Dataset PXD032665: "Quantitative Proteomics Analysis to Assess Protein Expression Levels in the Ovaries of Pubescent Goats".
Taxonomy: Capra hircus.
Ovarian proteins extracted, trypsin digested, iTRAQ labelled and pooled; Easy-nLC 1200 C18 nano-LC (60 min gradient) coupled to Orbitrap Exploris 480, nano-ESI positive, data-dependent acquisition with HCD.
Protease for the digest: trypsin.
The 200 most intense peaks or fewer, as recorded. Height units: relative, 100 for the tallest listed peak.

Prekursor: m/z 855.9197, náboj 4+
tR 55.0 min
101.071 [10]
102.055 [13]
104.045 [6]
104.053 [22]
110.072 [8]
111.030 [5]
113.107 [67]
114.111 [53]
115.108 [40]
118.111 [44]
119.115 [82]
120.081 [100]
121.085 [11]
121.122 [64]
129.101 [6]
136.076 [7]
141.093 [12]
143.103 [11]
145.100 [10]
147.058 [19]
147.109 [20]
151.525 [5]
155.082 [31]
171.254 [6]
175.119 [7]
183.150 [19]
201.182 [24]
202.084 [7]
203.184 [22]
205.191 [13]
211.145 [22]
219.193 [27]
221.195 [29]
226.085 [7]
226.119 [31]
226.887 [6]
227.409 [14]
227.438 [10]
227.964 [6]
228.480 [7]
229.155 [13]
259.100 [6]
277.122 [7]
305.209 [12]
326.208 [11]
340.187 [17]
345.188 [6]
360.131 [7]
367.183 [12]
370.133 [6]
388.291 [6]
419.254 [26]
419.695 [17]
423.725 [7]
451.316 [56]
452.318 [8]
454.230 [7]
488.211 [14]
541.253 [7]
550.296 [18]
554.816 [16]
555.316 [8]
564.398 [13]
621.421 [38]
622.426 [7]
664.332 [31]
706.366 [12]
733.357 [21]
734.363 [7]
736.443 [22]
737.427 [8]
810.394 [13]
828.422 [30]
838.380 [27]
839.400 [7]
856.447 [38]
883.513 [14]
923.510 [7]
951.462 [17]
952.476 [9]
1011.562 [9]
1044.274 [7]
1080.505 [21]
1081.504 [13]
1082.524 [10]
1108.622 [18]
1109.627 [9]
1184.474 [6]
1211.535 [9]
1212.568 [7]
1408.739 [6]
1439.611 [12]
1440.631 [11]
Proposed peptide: [iTRAQ8plex]-NMNC[Propionamide]IEMGGNPLENSGFEPGAFDGLK[iTRAQ8plex], probable
Mods: an iTRAQ 8-plex tag on the N-terminus, propionamide on C4 and an iTRAQ 8-plex tag on K26 | Formula: C133[13C]14H230N38[15N]2O47S3 | Matched intensity: 52% | Backbone bonds with an ion: 15 of 25 | Protein match: Biglycan (BGN, A0A452DTM3)
Fragment assignments: 102.055 is immonium E, 104.053 is immonium M, 113.107 is reporter, 114.111 is reporter, 115.108 is reporter, 118.111 is reporter, 119.115 is reporter, 121.122 is reporter, 226.119 is int PGA, 259.100 is int NSG, 305.209 is whole tag, 340.187 is int PLE, 360.131 is int MGGN, 419.254 is b1, 451.316 is y1, 452.318 is y1 iso1, 488.211 is int PGAFD, 550.296 is b2, 554.816 is y8++, 555.316 is y8++ iso1, 564.398 is y2, 621.421 is y3, 622.426 is y3 iso1, 664.332 is b3, 736.443 is y4, 838.380 is b4, 883.513 is y5, 951.462 is b5, 1011.562 is y7, 1080.505 is b6, 1081.504 is b6 iso1, 1108.622 is y8, 1109.627 is y8 iso1, 1211.535 is b7, 1439.611 is b10